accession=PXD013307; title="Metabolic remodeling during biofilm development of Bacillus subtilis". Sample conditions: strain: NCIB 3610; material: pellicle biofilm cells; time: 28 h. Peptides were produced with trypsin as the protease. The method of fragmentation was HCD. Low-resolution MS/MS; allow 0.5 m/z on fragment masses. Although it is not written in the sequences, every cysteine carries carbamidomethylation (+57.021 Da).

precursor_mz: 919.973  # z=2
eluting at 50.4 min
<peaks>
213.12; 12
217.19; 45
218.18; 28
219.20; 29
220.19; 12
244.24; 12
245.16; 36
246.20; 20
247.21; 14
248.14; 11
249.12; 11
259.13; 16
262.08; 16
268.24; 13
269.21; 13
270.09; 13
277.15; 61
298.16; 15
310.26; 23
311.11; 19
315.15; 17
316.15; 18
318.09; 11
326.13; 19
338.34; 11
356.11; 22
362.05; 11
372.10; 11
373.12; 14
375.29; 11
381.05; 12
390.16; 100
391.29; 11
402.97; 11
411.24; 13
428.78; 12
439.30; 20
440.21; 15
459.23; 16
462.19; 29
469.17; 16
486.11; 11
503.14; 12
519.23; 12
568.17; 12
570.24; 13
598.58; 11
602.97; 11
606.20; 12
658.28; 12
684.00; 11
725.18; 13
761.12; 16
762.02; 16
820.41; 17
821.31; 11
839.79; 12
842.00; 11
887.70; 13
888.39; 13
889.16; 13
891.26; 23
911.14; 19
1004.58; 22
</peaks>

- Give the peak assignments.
  * 249.12 = a2
* 259.13 = b2-H2O
* 277.15 = b2
* 372.10 = b3-H2O
* 390.16 = b3 or y3
* 503.14 = b4
* 519.23 = y4
* 606.20 = y5
* 820.41 = y7
* 821.31 = y7 iso1
* 911.14 = precursor-H2O^2
* 1004.58 = y9

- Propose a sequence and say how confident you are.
  1. M[Oxidation]EILNSMLATLSESRK | confident, 98%

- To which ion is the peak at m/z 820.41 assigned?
  The peak at m/z 820.41 comes from y7, that is, the last 7 residues (TLSESRK), charge 1+.

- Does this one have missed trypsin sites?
  Uncut after R15; total 1.